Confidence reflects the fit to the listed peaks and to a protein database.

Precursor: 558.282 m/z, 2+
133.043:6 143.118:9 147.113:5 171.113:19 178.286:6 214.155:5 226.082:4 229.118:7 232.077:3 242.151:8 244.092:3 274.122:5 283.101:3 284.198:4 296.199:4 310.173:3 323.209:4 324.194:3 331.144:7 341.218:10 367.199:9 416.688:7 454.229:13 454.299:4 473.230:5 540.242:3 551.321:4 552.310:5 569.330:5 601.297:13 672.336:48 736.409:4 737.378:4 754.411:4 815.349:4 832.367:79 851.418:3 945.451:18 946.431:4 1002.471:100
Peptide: IGLC(+57.02)AFSGYK
How sure: confident
Mods: carbamidomethylation on C4
Monoisotopic mass: 1114.5481 Da
Share of listed intensity explained: 79%
Backbone bonds with an ion: 9 of 9
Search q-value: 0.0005
Taxon: Drosophila melanogaster
Precursor neutral mass: 1114.549 Da
Marked peaks:
- C(cam) immonium, 133.043
- a2, 143.118
- y1, 147.113
- b2, 171.113
- int(C(+57.02)A), 232.077
- int(LC(+57.02)), 274.122
- b3, 284.198
- y2, 310.173
- int(GLC(+57.02)), 331.144
- y3, 367.199
- y7++, 416.688
- y4, 454.229
- y8++, 473.230
- y5, 601.297
- y6, 672.336
- y7-NH3, 815.349
- y7, 832.367
- y8, 945.451
- y9, 1002.471

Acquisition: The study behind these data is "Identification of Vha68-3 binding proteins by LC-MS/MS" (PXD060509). The analysed material came from Drosophila melanogaster. The study identifies proteins that bind Vha68-3 in Drosophila S2 cells. HA-tagged Vha68-3 was expressed and immunoprecipitated with anti-HA beads, and bound proteins were identified by label-free LC-MS/MS and compared with a control immunoprecipitation. Recorded for this sample: strain: S2 cell line; material: cells; extract: anti-HA immunoprecipitate, in-gel digest. Digestion protease: trypsin. Instrument for these spectra: Orbitrap Fusion Lumos. Multiply charged fragments may be listed at their singly charged m/z, since the data were charge-deconvoluted.